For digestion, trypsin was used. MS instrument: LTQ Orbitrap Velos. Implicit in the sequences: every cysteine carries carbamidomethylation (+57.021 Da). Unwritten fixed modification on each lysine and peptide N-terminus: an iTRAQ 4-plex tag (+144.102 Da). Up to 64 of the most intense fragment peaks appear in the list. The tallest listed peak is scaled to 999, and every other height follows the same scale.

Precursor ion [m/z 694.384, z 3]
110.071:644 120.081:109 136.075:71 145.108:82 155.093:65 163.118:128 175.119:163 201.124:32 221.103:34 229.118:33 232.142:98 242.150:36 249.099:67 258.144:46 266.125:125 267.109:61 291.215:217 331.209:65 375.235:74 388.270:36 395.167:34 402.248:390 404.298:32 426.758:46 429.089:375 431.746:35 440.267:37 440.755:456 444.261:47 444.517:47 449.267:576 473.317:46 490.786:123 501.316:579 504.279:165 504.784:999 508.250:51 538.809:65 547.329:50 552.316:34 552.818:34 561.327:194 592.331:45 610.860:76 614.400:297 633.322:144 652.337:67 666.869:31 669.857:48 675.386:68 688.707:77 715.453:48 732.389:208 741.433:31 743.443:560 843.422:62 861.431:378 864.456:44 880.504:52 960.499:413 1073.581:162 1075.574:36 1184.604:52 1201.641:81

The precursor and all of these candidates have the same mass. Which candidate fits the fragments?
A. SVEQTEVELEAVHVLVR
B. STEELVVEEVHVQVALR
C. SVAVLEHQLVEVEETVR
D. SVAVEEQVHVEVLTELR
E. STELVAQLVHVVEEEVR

Which one? C, SVAVLEHQLVEVEETVR.

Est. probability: 99%
Fragment annotation: y1 (175.12) | y3 (375.24) | y4 (504.28) | y5 (633.32) | y6 (732.39) | y7 (861.43) | y8 (960.50) | y9 (1073.58) | y10 (1201.64) | y11++ (669.86) | b1 (232.14) | b2 (331.21) | b3 (402.25) | b4 (501.32) | b5 (614.40) | b6 (743.44) | b7 (880.50) | b7++ (440.76) | b8++ (504.78) | b9++ (561.33) | b10++ (610.86) | b11++ (675.39) | y7-H2O (843.42) | b7-H2O++ (431.75) | b9-H2O++ (552.32) | b9-NH3++ (552.82) | b11-NH3++ (666.87) | a4 (473.32) | a6 (715.45) | prec-NH3+++ (688.71) | TV internal (201.12) | VE internal (229.12) | QL internal (242.15) | EH-H2O internal (249.10) | HQ internal (266.13) | EH internal (267.11) | EHQ internal (395.17) | LEHQ internal (508.25) | immonium H (110.07) | cleaved tag (145.11)